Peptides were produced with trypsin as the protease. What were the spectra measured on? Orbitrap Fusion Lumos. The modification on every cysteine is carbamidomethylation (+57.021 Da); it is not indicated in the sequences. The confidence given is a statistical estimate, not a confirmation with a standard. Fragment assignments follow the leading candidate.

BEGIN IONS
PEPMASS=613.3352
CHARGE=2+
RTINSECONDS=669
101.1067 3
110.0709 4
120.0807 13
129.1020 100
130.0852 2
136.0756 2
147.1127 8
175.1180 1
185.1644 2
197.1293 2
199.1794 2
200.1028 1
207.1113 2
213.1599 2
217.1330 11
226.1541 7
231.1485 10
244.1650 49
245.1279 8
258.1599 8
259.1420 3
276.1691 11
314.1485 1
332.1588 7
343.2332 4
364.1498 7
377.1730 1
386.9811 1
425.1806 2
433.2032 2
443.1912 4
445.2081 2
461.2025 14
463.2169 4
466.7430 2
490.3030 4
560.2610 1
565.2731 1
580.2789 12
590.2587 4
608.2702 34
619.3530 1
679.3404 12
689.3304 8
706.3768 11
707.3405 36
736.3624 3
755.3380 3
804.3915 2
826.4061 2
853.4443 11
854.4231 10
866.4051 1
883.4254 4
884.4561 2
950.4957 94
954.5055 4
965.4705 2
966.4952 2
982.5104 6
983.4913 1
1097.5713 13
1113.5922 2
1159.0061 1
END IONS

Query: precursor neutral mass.
1224.656 Da [(m/z − 1.00728) × 2].

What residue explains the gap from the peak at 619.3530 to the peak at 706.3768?
A residue mass of 87.0320, that of serine (S), matches the observed gap of 87.0238.

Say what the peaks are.
147.1127 y1+ | 244.1650 y2+ | 343.2332 y3+ | 490.3030 y4+ | 619.3530 y5+ | 706.3768 y6+ | 853.4443 y7+ | 950.4957 y8+ | 1097.5713 y9+ | 276.1691 b2+ | 736.3624 b6+ | 883.4254 b7+ | 982.5104 b8+ | 129.1020 y1-H2O+ | 130.0852 y1-NH3+ | 226.1541 y2-H2O+ | 466.7430 y8-H2O++ | 258.1599 b2-H2O+ | 259.1420 b2-NH3+ | 866.4051 b7-NH3+ | 965.4705 b8-NH3+ | 101.1067 a1+ | 954.5055 a8+ | 197.1293 int VP | 217.1330 int FP-CO | 245.1279 int FP | 314.1485 int PFS-H2O | 332.1588 int PFS | 364.1498 int FSE | 461.2025 int PFSE | 463.2169 int SEFV | 608.2702 int PFSEF | 707.3405 int PFSEFV | 120.0807 F immonium

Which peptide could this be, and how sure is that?
#1 KFPFSEFVPK	0.99

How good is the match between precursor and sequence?
Theoretical m/z 613.3344; mass error +1.3 ppm.

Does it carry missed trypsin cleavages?
The number of missed sites is 1: after K1.

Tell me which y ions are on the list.
y1, y2, y3, y4, y5, y6, y7, y8 and y9.

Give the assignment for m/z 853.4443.
What appears at m/z 853.4443 is y7+, namely the last 7 residues (FSEFVPK), charge 1+.